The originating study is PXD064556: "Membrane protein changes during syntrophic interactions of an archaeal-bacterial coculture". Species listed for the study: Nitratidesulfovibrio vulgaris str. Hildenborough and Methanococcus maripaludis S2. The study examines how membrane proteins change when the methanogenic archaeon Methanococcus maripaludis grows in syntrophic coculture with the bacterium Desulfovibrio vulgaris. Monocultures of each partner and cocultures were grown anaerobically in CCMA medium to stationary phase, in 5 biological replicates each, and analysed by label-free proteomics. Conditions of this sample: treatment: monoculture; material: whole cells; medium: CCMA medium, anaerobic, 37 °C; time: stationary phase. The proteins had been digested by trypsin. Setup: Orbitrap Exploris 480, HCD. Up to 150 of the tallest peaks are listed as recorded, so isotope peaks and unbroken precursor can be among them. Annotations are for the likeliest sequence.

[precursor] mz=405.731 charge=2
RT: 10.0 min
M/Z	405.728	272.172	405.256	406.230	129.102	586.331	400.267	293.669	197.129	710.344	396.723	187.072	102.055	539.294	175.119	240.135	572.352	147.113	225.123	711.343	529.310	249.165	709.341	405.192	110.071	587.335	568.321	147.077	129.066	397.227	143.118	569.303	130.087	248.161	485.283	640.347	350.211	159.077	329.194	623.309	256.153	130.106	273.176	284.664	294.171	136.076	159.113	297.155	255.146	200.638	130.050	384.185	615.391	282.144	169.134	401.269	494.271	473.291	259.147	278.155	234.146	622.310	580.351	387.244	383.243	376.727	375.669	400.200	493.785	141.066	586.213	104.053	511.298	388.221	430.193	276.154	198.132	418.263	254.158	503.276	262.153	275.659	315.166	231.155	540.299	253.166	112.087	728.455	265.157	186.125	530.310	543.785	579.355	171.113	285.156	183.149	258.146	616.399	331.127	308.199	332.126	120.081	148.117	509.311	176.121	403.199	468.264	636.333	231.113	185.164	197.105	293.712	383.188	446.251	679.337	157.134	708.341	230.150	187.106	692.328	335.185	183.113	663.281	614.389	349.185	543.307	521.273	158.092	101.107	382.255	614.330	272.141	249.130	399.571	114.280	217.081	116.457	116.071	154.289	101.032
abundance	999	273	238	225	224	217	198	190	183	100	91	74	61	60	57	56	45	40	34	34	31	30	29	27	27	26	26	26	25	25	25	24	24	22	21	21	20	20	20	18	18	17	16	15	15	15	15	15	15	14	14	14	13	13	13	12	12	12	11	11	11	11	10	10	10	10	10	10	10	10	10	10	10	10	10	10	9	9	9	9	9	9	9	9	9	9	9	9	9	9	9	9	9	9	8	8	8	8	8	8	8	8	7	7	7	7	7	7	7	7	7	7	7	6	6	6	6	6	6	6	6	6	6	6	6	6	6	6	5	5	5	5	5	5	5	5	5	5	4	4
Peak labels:
ion	m/z
parent++	405.73
y2	272.17
parent++ 13C	406.23
y5	586.33
y3	400.27
y5++	293.67
a2	197.13
parent-H2O++	396.72
GE internal	187.07
immonium E	102.06
y1	175.12
EK-H2O internal	240.14
b2	225.12
y4	529.31
y5 13C	587.34
y5-H2O	568.32
parent-H2O++ 13C	397.23
IG-CO internal	143.12
y5-NH3	569.30
y6++	350.21
GE-CO internal	159.08
y4-H2O++	256.15
y2 13C	273.18
y5-H2O++	284.66
y5++ 13C	294.17
GEK-H2O internal	297.16
y2-NH3	255.15
b3	282.14
y3 13C	401.27
y3-NH3	383.24
y4-H2O	511.30
a2 13C	198.13
GEK internal	315.17
immonium R-NH3	112.09
y4++	265.16
y4 13C	530.31
IG internal	171.11
y5-NH3++	285.16
EK internal	258.15
y1 13C	176.12
b6	636.33
EK-CO internal	230.15
b5-H2O	521.27
y1-NH3	158.09
immonium K	101.11
y3-H2O	382.26
Proposed peptide: [Gln->pyro-Glu]-QIGEKPR (99%)
Mods: cyclisation to pyroglutamate on the N-terminus
Chemical formula: C35H59N11O11
Calculated monoisotopic mass: 809.4396 Da
Intensity explained: 65%
Bonds covered: 6 of 6
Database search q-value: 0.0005
Order not shown by the fragments: none